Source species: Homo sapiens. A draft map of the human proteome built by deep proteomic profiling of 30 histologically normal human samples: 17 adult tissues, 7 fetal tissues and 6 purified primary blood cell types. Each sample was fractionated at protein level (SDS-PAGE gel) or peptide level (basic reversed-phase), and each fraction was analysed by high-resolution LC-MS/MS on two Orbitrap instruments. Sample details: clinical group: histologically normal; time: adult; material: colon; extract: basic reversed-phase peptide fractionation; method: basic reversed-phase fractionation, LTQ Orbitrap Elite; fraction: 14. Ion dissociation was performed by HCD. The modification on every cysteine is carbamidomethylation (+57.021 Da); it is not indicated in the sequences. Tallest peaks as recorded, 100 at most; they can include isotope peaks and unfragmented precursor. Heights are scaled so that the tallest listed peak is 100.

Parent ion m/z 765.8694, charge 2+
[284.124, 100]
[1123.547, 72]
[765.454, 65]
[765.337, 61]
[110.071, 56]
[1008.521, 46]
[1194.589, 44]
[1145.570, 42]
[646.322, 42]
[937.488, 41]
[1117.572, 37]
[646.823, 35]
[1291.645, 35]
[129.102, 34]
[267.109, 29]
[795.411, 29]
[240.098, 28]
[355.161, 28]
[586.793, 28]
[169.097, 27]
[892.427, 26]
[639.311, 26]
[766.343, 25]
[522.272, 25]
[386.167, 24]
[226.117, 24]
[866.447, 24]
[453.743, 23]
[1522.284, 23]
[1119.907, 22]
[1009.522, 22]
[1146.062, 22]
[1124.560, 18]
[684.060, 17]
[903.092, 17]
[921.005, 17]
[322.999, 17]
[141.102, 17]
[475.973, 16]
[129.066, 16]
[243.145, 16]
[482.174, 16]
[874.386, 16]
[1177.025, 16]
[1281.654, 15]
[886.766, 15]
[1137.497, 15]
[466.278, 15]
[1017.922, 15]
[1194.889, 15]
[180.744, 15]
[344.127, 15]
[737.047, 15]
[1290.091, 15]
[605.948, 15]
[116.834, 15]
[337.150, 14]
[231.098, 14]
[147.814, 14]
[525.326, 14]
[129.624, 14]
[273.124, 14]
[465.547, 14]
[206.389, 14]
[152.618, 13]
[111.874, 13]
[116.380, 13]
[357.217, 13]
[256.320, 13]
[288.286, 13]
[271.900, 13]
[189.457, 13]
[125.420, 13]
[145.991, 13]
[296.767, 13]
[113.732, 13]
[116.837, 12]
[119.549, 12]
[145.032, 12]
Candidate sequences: {"[Gln->pyro-Glu]-QQPADAAARPGVHET": 0.99}
Mods: cyclisation to pyroglutamate on the N-terminus | Monoisotopic mass: 1529.7223 Da | Matched intensity: 43% | From protein: EMILIN-1 (EMILIN1, Q9Y6C2) | Position in protein: 222-236 | Taxon: Homo sapiens | Observed mass: 1529.724 Da | Order taken from the database: Q1-Q2, P10-V12, H13-T15
Annotation: 386.167: y3; 639.311: y6; 795.411: y7; 866.447: y8; 937.488: y9; 1008.521: y10; 1123.547: y11; 1194.589: y12; 1291.645: y13; 646.322: y13++; 240.098: b2; 337.150: b3; 892.427: b9; 1145.570: b12; 231.098: y2-H2O; 1117.572: a12; 284.124: PAD internal; 355.161: PADA internal; 110.071: Imm-H; 646.823: y13++ M+1; 1009.522: y10 M+1; 1124.560: y11 M+1